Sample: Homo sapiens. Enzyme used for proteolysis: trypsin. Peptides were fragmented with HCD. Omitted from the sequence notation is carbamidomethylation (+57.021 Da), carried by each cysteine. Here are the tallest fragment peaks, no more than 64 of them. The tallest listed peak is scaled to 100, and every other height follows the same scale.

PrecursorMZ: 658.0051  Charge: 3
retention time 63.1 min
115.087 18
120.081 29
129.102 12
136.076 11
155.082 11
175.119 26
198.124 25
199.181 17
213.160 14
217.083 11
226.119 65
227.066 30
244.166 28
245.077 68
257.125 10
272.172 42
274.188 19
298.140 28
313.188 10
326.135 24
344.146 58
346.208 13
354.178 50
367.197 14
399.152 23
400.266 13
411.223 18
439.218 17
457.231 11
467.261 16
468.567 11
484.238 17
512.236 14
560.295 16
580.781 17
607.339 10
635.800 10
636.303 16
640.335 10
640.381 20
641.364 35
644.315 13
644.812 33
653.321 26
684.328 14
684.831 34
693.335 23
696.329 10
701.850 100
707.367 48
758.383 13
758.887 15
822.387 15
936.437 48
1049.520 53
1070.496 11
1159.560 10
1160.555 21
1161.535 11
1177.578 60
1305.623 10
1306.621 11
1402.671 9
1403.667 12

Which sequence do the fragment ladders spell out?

Converting the precursor at m/z 658.0051 (3+) to neutral mass gives 1970.993 Da.

y ions: C-terminus first, starting mass water plus a proton (19.018):
y1 175.119: +156.101 = R
y2 272.172: +97.053 = P
y3 400.266: +128.094 = K
y4 560.295: +160.029 = C(+57.02)
y5 707.367: +147.072 = F
y6 822.387: +115.020 = D
y7 936.437: +114.050 = N
y8 1049.520: +113.083 = L/I
y9 1177.578: +128.058 = Q
y10 1305.623: +128.045 = Q
Gap from the last y ion to MH+: 666.38 = residues left unassigned

b series, reading in from the N-terminus, initial value a proton (1.007):
b2 245.077: +244.070 = tentatively D + E, or M(+15.99) + P, order unknown
b3 344.146: +99.069 = V
b4 457.231: +113.085 = L/I

From b 457.231, y 1305.623 and the neutral mass: 210.15 = tentatively L/I + P, order unknown

From these steps alone: (244.070 Da)VL(210.15 Da)QQLNDFCKPR. Each L may be isoleucine.

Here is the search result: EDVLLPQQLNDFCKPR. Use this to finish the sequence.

244.070 = ED (calculated 244.070)
210.15 = LP (calculated 210.137)
Its calculated mass is 1970.988 Da, and the precursor gives 1970.993.

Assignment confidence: 99%
Fragment assignments: 175.119 y1, 272.172 y2, 400.266 y3, 560.295 y4, 707.367 y5, 822.387 y6, 936.437 y7, 1049.520 y8, 1177.578 y9, 1305.623 y10, 653.321 y10²⁺, 701.850 y11²⁺, 758.383 y12²⁺, 245.077 b2, 344.146 b3, 457.231 b4, 1159.560 y9-H2O, 1160.555 y9-NH3, 580.781 y9-NH3²⁺, 644.315 y10-H2O²⁺, 644.812 y10-NH3²⁺, 693.335 y11-NH3²⁺, 227.066 b2-H2O, 326.135 b3-H2O, 439.218 b4-H2O, 217.083 a2, 198.124 internal PQ-CO, 213.160 internal VL, 226.119 internal PQ, 257.125 internal QQ, 354.178 internal PQQ, 467.261 internal LPQQ, 696.329 internal PQQLND, 120.081 imm(F), 758.887 y12²⁺ iso1, 1306.621 y10 iso1